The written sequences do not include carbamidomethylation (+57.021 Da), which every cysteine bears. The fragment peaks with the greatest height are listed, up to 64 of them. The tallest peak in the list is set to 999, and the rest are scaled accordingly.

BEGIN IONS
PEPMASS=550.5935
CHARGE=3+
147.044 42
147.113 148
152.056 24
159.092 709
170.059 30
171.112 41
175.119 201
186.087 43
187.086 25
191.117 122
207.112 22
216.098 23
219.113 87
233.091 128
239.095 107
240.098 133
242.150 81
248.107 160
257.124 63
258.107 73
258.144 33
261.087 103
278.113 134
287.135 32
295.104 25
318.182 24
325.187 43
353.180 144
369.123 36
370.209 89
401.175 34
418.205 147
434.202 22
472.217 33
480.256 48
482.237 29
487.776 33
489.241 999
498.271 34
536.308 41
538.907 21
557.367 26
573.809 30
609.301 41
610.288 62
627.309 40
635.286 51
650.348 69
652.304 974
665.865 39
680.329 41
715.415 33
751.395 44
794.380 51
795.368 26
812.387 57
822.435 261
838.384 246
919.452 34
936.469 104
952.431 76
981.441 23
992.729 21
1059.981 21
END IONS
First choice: QQLQEANWYANER
Confidence: 0.99
Modified residues: none
Mass error: -0.4 ppm
Ions assigned: [(489.241, "y4"), (652.304, "y5"), (159.092, "Imm-W"), (838.384, "y6"), (175.119, "y1"), (418.205, "y3"), (353.180, "b3-NH3"), (240.098, "b2-NH3"), (370.209, "b3"), (242.150, "internal QL"), (952.431, "y7"), (258.107, "internal QE"), (257.124, "b2"), (610.288, "b5-NH3"), (812.387, "b7"), (794.380, "b7-H2O"), (480.256, "b4-H2O"), (186.087, "internal AN"), (680.329, "b6-H2O"), (609.301, "b5-H2O"), (627.309, "b5"), (401.175, "y3-NH3"), (498.271, "b4"), (472.217, "y4-NH3"), (287.135, "y2-NH3"), (795.368, "b7-NH3"), (981.441, "b8-NH3")]

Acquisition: The sample was obtained from Caenorhabditis elegans. Conditions of this sample: material: whole worm lysate, RNA bait pulldown; time: gravid adult; medium: NGM plates with E. coli HB101. Proteins were proteolysed with trypsin. MS instrument: Q Exactive. Fragment m/z values are singly charged equivalents where a charge could be assigned, and as recorded otherwise.